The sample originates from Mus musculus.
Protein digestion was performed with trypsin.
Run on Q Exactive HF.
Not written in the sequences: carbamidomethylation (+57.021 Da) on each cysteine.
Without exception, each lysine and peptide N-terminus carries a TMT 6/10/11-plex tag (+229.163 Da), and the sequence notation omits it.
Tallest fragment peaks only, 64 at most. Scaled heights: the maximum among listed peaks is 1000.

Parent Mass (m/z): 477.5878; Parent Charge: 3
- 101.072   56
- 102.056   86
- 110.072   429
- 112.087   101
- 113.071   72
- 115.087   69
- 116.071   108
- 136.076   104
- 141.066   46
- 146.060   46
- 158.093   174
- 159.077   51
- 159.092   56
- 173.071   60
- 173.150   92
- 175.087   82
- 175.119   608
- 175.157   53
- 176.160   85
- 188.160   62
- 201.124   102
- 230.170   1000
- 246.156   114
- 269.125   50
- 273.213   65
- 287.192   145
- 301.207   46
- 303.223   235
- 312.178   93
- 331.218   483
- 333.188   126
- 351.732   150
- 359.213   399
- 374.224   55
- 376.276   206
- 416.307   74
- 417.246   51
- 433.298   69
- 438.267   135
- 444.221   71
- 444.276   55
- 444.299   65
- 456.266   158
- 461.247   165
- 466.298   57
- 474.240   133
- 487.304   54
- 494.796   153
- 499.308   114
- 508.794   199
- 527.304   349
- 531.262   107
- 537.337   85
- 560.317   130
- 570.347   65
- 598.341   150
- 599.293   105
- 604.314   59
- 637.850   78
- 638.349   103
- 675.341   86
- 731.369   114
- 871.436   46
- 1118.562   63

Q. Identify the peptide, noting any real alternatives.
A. EPAATGDVQGTR, confident, 99%

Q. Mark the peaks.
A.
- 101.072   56 [imm(Q)]
- 102.056   86 [imm(E)]
- 110.072   429 [n/a]
- 112.087   101 [imm(R-NH3)]
- 113.071   72 [n/a]
- 115.087   69 [n/a]
- 116.071   108 [n/a]
- 136.076   104 [n/a]
- 141.066   46 [n/a]
- 146.060   46 [n/a]
- 158.093   174 [y1-NH3]
- 159.077   51 [n/a]
- 159.092   56 [n/a]
- 173.071   60 [n/a]
- 173.150   92 [n/a]
- 175.087   82 [n/a]
- 175.119   608 [y1]
- 175.157   53 [n/a]
- 176.160   85 [n/a]
- 188.160   62 [n/a]
- 201.124   102 [n/a]
- 230.170   1000 [whole tag]
- 246.156   114 [n/a]
- 269.125   50 [n/a]
- 273.213   65 [n/a]
- 287.192   145 [n/a]
- 301.207   46 [n/a]
- 303.223   235 [n/a]
- 312.178   93 [n/a]
- 331.218   483 [a1]
- 333.188   126 [y3]
- 351.732   150 [n/a]
- 359.213   399 [b1]
- 374.224   55 [n/a]
- 376.276   206 [n/a]
- 416.307   74 [n/a]
- 417.246   51 [n/a]
- 433.298   69 [n/a]
- 438.267   135 [n/a]
- 444.221   71 [y4-NH3]
- 444.276   55 [n/a]
- 444.299   65 [n/a]
- 456.266   158 [b2]
- 461.247   165 [y4]
- 466.298   57 [n/a]
- 474.240   133 [n/a]
- 487.304   54 [n/a]
- 494.796   153 [n/a]
- 499.308   114 [a3]
- 508.794   199 [n/a]
- 527.304   349 [b3]
- 531.262   107 [n/a]
- 537.337   85 [n/a]
- 560.317   130 [y5]
- 570.347   65 [a4]
- 598.341   150 [b4]
- 599.293   105 [n/a]
- 604.314   59 [n/a]
- 637.850   78 [n/a]
- 638.349   103 [n/a]
- 675.341   86 [y6]
- 731.369   114 [n/a]
- 871.436   46 [b7]
- 1118.562   63 [n/a]

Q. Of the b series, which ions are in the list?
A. b1, b2, b3, b4 and b7.

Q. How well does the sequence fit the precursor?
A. m/z (calc) = 477.5861; error = +3.6 ppm.

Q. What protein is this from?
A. Xin actin-binding repeat-containing protein 1 (Xirp1, O70373), residues 181 to 192.